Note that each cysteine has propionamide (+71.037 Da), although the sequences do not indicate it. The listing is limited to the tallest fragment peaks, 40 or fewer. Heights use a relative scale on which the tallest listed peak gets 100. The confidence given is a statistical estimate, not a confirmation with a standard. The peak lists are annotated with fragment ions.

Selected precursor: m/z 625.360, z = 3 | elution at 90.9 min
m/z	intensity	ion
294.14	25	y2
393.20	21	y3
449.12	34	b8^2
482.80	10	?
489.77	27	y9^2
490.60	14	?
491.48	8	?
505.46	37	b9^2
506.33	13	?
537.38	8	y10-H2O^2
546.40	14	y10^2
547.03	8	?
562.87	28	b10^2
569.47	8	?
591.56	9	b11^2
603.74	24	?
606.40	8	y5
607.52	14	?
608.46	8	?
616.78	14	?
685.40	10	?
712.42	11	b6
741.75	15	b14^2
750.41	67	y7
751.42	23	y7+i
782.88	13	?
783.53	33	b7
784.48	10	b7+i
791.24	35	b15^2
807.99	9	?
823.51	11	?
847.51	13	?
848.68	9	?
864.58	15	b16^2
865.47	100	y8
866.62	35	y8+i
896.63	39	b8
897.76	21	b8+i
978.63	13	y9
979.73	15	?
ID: IVKEELALLDGSNVVFK
Confidence: very strong, 99%
Lower-ranked matches: -
Elemental formula: C86H144N20O26
Calculated monoisotopic mass: 1873.0561 Da
Share of listed intensity explained: 76%
Bond coverage: 10 of 16
Protein: Prefoldin subunit 6 (PFDN6, O15212)
Organism: Homo sapiens

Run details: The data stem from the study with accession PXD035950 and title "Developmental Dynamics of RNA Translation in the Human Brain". Sample origin: Homo sapiens. Protease for the digest: trypsin. Spectra were acquired by CID fragmentation; the instrument was LTQ Orbitrap Velos. Fragments were measured at unit resolution, so match them within 0.5 m/z.